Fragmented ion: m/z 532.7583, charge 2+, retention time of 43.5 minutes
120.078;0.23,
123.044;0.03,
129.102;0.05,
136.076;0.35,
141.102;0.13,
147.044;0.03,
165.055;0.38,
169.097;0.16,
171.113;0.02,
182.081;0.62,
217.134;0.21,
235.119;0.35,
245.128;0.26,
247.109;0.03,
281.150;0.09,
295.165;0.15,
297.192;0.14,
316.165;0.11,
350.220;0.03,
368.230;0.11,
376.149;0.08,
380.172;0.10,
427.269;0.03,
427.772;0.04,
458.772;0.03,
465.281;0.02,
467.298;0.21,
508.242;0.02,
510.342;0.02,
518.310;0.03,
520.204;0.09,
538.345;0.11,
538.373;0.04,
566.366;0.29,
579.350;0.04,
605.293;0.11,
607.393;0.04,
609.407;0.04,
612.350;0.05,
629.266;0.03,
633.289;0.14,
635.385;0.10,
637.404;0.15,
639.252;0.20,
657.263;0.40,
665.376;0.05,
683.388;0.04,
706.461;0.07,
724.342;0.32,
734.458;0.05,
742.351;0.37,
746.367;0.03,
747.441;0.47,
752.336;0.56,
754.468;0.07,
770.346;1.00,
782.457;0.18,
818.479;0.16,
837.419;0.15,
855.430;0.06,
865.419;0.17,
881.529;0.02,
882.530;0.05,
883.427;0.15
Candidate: HPYDSGIIY 99%
Modifications: none | Molecular formula: C50H69N11O15 | Theoretical neutral mass: 1063.4975 Da | Precursor error: +4.3 ppm | Matched intensity: 49% | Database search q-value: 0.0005 | Protein match: RecQ-like DNA helicase BLM (BLM, P54132) | Location: 886-894 | Organism: Homo sapiens
Fragment ions:
y1+	182.081
y2+	295.165
b2+	235.119
b6+	657.263
b7+	770.346
b8+	883.427
b3-H2O+	380.172
b6-H2O+	639.252
b7-H2O+	752.336
b8-H2O+	865.419
a6+	629.266
a7+	742.351
a8+	855.430
internal-GI	171.113
internal-PYD	376.149
internal-PYDSG	520.204
internal-PYDSGI	633.289
immonium Y	136.076
Likely interfering peptide: FPAPAKAVVY (2+, m/z 531.81): b2+ 245.128, y2+ 281.150, b3+ 316.165, y5+ 579.350, b6+ 612.350, b7+ 683.388, y7+ 747.441, b8+ 782.457, y8+ 818.479, b9+ 881.529

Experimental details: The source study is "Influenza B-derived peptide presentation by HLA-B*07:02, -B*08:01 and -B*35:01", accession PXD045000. This sample is of Homo sapiens origin. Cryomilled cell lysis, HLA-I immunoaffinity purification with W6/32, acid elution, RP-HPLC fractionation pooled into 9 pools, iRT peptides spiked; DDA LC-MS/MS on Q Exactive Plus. Conditions of this sample: strain: C1R.B*35:01; material: B-lymphoblastoid cells; genotype: transfected with HLA-B*35:01; treatment: uninfected; extract: HLA class I peptides immunopurified with W6/32 antibody; fraction: pool 7. Peptides analyzed as is, no protease digest.